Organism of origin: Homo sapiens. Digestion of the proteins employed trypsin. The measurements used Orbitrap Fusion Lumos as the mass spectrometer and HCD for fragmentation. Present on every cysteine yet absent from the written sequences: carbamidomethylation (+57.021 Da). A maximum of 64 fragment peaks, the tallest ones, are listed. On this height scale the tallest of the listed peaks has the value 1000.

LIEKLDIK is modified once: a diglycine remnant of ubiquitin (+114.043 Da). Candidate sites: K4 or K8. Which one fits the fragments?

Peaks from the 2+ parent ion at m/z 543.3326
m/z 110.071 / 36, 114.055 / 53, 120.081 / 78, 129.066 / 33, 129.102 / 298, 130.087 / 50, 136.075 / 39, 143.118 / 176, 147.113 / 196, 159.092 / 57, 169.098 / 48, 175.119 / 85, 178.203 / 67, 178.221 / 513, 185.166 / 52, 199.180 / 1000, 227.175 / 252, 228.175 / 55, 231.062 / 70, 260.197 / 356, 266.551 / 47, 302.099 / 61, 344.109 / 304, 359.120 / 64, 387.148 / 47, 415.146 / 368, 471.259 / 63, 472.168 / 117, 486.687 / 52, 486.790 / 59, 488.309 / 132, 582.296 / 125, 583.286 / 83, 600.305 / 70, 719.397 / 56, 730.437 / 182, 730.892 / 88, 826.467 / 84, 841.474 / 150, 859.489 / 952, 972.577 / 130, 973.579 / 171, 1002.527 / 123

Supporting ion data: y1 at 147.113, y2 at 260.197 and y4 at 488.309. Fit: K4, not K8. The position is K4, as in LIEK[GG]LDIK.

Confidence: near certain
Peak labels: 129.102 -> y1-H2O; 130.087 -> y1-NH3; 147.113 -> y1; 199.180 -> a2; 227.175 -> b2; 260.197 -> y2; 471.259 -> K[GG]LD internal; 486.790 -> y7^2; 488.309 -> y4; 826.467 -> b6; 841.474 -> y6-H2O; 859.489 -> y6; 972.577 -> y7